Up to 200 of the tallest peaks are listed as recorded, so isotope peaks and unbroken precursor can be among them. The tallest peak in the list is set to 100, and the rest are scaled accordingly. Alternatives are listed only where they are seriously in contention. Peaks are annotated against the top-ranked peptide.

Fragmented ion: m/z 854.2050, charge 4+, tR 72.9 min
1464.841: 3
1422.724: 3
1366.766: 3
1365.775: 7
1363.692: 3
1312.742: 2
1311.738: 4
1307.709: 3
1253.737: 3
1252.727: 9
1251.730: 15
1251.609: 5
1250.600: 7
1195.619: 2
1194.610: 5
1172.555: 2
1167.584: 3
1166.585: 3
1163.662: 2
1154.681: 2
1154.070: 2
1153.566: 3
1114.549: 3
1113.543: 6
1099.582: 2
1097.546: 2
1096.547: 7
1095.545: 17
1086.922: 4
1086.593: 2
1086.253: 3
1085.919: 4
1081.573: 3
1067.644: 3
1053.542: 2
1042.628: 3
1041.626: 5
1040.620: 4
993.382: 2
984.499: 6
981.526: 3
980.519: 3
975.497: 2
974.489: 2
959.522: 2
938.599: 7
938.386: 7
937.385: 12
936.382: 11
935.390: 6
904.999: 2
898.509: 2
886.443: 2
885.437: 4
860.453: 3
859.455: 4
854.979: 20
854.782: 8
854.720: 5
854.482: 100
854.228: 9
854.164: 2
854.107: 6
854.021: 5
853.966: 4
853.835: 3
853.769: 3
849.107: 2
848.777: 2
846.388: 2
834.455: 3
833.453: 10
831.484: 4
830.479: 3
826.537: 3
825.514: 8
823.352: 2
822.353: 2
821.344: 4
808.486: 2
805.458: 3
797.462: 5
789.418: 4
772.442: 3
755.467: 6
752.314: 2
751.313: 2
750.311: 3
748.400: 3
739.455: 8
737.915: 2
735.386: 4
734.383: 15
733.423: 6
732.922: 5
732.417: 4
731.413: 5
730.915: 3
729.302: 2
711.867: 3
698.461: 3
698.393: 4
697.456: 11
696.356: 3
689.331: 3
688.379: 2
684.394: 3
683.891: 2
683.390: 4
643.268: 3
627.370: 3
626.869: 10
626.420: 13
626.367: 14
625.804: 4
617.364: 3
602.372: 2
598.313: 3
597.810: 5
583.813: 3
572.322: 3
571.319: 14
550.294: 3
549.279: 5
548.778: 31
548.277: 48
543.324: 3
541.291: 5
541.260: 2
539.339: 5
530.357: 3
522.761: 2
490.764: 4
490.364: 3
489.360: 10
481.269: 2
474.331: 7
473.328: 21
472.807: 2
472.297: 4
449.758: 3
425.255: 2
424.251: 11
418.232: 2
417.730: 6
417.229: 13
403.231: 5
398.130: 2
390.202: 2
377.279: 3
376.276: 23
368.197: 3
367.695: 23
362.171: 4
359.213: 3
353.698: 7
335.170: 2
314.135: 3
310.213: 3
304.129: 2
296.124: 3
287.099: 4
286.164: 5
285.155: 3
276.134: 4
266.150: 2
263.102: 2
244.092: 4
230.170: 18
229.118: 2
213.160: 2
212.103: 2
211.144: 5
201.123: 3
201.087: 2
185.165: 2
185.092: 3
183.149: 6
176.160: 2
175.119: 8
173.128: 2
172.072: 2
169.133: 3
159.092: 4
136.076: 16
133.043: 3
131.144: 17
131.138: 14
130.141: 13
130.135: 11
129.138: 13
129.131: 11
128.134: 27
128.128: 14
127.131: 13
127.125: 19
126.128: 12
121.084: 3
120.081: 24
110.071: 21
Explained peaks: y1 +K(+229.16) at 376.276, y2 +L at 489.360, y3 +H at 626.420, y4 +A at 697.456, y5 +Q at 825.514, y6 +I at 938.599, y7 +E at 1067.644, y8 +S at 1154.681, y9 +P at 1251.730, y9^2 at 626.367, y10 +N at 1365.775, y10^2 at 683.390, y11 +V at 1464.841, y11^2 at 732.922, b2 +(+229.16)-GH at 424.251, b3 +F at 571.319, b3^2 at 286.164, b4 +Y at 734.383, b4^2 at 367.695, b5 +V at 833.453, b5^2 at 417.229, b6 +F at 980.519, b6^2 at 490.764, b7 +D at 1095.545, b7^2 at 548.277, b8 +V at 1194.610, b8^2 at 597.810, b9 +L at 1307.709, b10 +D at 1422.724, b10^2 at 711.867, y5-NH3 at 808.486, y9-H2O^2 at 617.364, a3 at 543.324, a5 at 805.458, internal GN at 172.072, internal PS at 185.092, internal VL-CO at 185.165, internal LD-CO at 201.123, internal NP at 212.103, internal VL at 213.160, internal LD at 229.118, internal DQ at 244.092, internal FD at 263.102, internal GNI at 285.155, internal DGN at 287.099, internal PSE-H2O at 296.124, internal PSE at 314.135, internal VFD at 362.171, imm(H) at 110.071, imm(F) at 120.081, imm(Y) at 136.076, intact tag at 230.170, reporter at 126.128, reporter at 127.125, reporter at 127.131, reporter at 128.128, reporter at 128.134, reporter at 129.131, reporter at 129.138, reporter at 130.135, reporter at 130.141, reporter at 131.138, reporter at 131.144, imm(F) 13C at 121.084, b4^2 13C at 368.197, y1 13C at 377.279, b5^2 13C at 417.730, b5^2 13C2 at 418.232, b2 13C at 425.255, y2 13C at 490.364, b7^2 13C at 548.778, b7^2 13C2 at 549.279, b3 13C at 572.322, b8^2 13C at 598.313, y9^2 13C at 626.869, y9^2 13C2 at 627.370, y10^2 13C at 683.891, y4 13C at 698.461, y11^2 13C at 733.423, b4 13C at 735.386, b5 13C at 834.455, b6 13C at 981.526, b7 13C at 1096.547, b7 13C2 at 1097.546, b8 13C at 1195.619, y9 13C at 1252.727, y9 13C2 at 1253.737, y10 13C at 1366.766
Leading candidate: (+229.16)-GHFYVFDVLDQDGNIVNPSEIQAHLK(+229.16)
Confidence in the match: very strong
Calculated mass: 3412.7821 Da
Mass error: +2.6 ppm
Matched intensity: 57%
Bonds covered: 20 of 25
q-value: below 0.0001
Source protein: Carnitine O-palmitoyltransferase 2, mitochondrial (Cpt2, P52825)
Protein positions: 249-274
Taxon: Mus musculus
Measured neutral mass: 3412.791 Da
Stretches of unproven order: G1-H2, Q11-I15
Probably co-isolated: (+229.16)-C(+57.02)C(+57.02)AEANPPAC(+57.02)YGTVLAEFQPLVEEPK(+229.16), charge 4, m/z 852.92; its peaks: y2 at 473.328, y3 at 602.372, y4 at 731.413, b4 at 750.311, b5 at 821.344, y5 at 830.479, b6 at 935.390, y7 at 1040.620

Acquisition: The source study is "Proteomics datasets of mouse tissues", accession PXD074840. Sample: Mus musculus. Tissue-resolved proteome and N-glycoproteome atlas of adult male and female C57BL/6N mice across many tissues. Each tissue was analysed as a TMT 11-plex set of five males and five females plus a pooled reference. Sample details: strain: C57BL/6N; sex: male and female mixed in TMT set. Protease: trypsin. Data were collected with HCD fragmentation on Orbitrap Exploris 240.